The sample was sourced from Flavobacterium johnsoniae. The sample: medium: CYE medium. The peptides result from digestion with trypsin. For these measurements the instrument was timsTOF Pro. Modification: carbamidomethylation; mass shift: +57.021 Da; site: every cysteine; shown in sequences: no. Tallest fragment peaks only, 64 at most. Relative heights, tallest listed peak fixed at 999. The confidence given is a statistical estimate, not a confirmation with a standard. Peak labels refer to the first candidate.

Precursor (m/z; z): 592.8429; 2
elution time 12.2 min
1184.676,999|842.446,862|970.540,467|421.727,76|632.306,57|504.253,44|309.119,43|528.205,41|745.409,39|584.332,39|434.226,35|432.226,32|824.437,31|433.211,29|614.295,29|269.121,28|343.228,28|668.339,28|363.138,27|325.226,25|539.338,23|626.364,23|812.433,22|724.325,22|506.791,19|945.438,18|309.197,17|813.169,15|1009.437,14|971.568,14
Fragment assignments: 433.211 y4, 504.253 y5 +A, 632.306 y6 +Q, 745.409 y7 +I, 842.446 y8 +P, 421.727 y8²⁺, 970.540 y9 +K, 343.228 b3 +TLK, 614.295 y6-H2O, 824.437 y8-H2O, 325.226 b3-H2O, 584.332 prec-NH3²⁺, 1184.676 prec
ID: TLKPIQASGNR
How sure: 0.99
Modifications: none; Formula: C50H89N17O16; Calculated mass: 1183.6673 Da; Error: +3.3 ppm; Explained intensity: 87%; Backbone bonds with an ion: 6 of 10; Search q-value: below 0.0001; Protein: Hypothetical lipoprotein (Fjoh_0663, A5FM71); Position in protein: 251-261; Measured neutral mass: 1183.671 Da; Order not shown by the fragments: T1-L2, S8-R11